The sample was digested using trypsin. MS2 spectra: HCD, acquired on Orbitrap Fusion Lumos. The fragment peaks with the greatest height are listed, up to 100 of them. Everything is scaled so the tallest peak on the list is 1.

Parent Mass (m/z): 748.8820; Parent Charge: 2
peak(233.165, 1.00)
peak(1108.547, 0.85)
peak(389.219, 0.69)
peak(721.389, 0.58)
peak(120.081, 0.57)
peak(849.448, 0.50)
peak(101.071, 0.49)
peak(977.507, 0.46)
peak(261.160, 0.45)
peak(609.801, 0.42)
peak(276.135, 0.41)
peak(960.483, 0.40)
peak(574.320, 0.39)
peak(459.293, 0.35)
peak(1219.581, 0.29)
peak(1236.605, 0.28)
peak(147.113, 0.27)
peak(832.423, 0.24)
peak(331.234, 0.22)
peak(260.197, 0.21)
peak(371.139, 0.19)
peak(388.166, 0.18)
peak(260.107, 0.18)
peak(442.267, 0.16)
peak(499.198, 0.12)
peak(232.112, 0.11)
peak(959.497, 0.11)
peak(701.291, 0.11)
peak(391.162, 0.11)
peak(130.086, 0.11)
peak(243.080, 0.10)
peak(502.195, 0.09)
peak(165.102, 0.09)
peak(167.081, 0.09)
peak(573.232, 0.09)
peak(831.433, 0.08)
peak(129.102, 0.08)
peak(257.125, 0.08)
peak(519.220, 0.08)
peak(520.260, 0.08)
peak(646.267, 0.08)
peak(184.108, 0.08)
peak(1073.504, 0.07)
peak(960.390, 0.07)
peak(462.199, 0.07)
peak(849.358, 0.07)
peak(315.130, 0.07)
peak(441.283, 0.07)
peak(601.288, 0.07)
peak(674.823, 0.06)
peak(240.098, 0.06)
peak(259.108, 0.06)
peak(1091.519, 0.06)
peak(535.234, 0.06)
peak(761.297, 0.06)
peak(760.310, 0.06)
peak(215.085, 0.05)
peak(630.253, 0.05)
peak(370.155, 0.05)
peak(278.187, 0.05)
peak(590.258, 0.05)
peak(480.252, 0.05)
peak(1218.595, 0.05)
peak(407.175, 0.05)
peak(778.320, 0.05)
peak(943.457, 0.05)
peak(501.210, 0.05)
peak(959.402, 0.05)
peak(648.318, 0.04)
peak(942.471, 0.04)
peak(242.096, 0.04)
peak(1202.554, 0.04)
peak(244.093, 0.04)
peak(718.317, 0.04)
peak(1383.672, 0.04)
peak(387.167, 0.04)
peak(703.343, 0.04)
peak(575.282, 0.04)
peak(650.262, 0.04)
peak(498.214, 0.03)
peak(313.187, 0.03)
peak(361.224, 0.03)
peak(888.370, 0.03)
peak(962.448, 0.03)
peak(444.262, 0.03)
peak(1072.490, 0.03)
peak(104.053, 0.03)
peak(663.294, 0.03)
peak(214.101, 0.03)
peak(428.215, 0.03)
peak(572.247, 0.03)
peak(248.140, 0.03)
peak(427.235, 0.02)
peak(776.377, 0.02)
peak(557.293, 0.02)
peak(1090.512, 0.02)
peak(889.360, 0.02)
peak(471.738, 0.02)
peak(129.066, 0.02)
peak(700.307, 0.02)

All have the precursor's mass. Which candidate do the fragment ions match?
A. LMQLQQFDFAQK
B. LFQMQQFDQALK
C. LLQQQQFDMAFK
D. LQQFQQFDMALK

B.

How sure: 99%
Fragment ions: 147.113: y1, 260.197: y2, 331.234: y3, 459.293: y4, 574.320: y5, 721.389: y6, 849.448: y7, 977.507: y8, 1108.547: y9, 1236.605: y10, 1383.672: y11, 261.160: b2, 389.219: b3, 520.260: b4, 648.318: b5, 776.377: b6, 129.102: y1-H2O, 130.086: y1-NH3, 441.283: y4-H2O, 442.267: y4-NH3, 557.293: y5-NH3, 831.433: y7-H2O, 832.423: y7-NH3, 959.497: y8-H2O, 960.483: y8-NH3, 480.252: y8-H2O(2+), 1091.519: y9-NH3, 1218.595: y10-H2O, 609.801: y10-H2O(2+), 233.165: a2, 361.224: a3, 232.112: int QM-CO, 244.093: int DQ, 248.140: int FQ-CO, 257.125: int QQ, 260.107: int QM, 276.135: int FQ, 313.187: int QAL, 315.130: int DQA, 388.166: int QMQ, 391.162: int QFD, 407.175: int FQM, 428.215: int DQAL, 462.199: int FDQA, 519.220: int QQFD, 535.234: int FQMQ, 101.071: immonium Q, 104.053: immonium M, 120.081: immonium F